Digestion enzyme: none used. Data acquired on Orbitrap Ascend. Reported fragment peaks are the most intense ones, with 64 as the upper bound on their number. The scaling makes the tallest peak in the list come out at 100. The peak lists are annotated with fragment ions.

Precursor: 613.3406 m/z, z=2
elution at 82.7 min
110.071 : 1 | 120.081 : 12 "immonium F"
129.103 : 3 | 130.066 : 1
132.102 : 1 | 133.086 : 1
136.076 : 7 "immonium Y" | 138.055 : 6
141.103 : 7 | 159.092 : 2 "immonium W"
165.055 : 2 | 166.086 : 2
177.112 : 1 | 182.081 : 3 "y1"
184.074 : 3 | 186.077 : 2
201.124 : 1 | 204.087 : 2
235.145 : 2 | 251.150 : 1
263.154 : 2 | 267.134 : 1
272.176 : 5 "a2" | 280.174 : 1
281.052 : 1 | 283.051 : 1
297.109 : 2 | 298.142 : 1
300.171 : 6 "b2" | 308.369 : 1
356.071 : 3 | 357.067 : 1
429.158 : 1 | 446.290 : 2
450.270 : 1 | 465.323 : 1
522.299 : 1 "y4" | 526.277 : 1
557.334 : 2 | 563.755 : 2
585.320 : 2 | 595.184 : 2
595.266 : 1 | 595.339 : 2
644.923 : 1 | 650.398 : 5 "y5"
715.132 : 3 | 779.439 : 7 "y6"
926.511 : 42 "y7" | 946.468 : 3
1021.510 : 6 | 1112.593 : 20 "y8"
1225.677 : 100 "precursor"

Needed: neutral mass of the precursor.
The calculation (m/z − 1.00728) × 2 returns 1224.667 Da.

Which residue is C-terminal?
Tyrosine (Y).

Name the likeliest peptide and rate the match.
IWFEKRLAY, 99%